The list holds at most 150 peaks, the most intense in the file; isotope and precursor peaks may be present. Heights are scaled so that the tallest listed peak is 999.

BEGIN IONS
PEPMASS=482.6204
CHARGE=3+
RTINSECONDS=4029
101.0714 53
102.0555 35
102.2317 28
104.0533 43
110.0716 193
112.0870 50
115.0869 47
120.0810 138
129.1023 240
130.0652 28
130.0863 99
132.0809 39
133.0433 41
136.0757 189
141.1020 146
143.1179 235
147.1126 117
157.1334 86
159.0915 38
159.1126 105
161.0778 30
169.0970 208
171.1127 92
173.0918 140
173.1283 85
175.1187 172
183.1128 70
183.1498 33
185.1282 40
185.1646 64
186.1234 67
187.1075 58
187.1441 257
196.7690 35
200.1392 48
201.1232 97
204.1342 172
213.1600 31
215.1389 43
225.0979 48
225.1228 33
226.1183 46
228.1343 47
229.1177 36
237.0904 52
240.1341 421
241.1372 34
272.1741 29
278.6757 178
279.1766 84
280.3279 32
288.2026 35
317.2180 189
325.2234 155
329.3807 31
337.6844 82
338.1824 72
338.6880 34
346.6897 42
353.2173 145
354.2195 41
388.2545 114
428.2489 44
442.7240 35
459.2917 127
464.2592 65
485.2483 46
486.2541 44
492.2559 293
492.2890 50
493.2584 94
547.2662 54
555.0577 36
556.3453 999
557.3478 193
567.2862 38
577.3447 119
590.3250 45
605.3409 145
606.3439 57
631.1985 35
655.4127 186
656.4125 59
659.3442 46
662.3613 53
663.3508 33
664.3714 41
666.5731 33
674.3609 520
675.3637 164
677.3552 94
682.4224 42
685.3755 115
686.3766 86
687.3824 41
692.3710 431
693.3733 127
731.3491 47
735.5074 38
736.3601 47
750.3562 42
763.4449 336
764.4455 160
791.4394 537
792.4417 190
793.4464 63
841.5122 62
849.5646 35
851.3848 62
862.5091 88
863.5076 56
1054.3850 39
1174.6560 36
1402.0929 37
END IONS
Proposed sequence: RYTAISVVPAALGK
Confidence: 0.99
Mods: none; Elemental formula: C66H112N18O18; Calculated mass: 1444.8402 Da; Mass error: -0.6 ppm; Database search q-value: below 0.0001; Source protein: Prostamide/prostaglandin F synthase (prxl2b, E6ZFD0); Order taken from the database: R1-A4
Matched peaks: y(6) = 556.3453, b(7) = 791.4394, b(6)-H2O = 674.3609, b(6) = 692.3710, internal-PAA = 240.1341, a(7) = 763.4449, b(4) = 492.2559, y(1)-H2O = 129.1023, internal-LG-CO = 143.1179, internal-PA = 169.0970, y(6) M+1 = 557.3478, b(7) M+1 = 792.4417, y(3) = 317.2180, imm(Y) = 136.0757, y(7) = 655.4127, y(6)++ = 278.6757, y(2) = 204.1342, b(6)-H2O M+1 = 675.3637, a(7) M+1 = 764.4455, internal-PA-CO = 141.1020, internal-PAAL = 353.2173, b(5) = 605.3409, internal-TA = 173.0918, y(5) = 459.2917, b(6) M+1 = 693.3733, a(5) = 577.3447, y(1) = 147.1126, y(4) = 388.2545, y(3)++ = 159.1126, y(1)-NH3 = 130.0863, internal-IS = 201.1232, b(4) M+1 = 493.2584, internal-LG = 171.1127, internal-AI-CO = 157.1334, internal-IS-CO = 173.1283, y(6)++ M+1 = 279.1766, b(6)-H2O++ = 337.6844, internal-IS-H2O = 183.1128, y(2)-H2O = 186.1234, a(4) = 464.2592, b(7) M+2 = 793.4464, y(9) = 841.5122, y(7) M+1 = 656.4125, y(2)-NH3 = 187.1075, b(5) M+1 = 606.3439, imm(R-NH3) = 112.0870, b(6)++ = 346.6897, internal-PAAL M+1 = 354.2195, internal-AI = 185.1282, internal-PAA M+1 = 241.1372

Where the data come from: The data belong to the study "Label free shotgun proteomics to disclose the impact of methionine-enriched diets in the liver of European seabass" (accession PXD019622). Organism of origin: Dicentrarchus labrax. Experimental condition: material: liver; time: 85 days of feeding. For digestion, trypsin was used. Spectra from Q Exactive.